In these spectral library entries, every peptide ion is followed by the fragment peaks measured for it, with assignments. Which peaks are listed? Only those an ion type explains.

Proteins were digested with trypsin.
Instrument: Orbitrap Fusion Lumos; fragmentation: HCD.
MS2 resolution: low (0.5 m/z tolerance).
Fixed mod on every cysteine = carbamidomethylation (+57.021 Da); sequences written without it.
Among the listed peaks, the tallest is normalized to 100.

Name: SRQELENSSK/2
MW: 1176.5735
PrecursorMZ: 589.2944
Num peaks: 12
234.19 39 y2
321.31 54 y3
435.37 100 y4
436.21 40 y4+i
467.85 93 y8^2
483.45 40 b4-18
614.35 80 b5
743.39 72 b6
857.41 65 b7
858.50 46 b7+i
944.59 56 b8
1031.60 39 b9
Probability: 0.99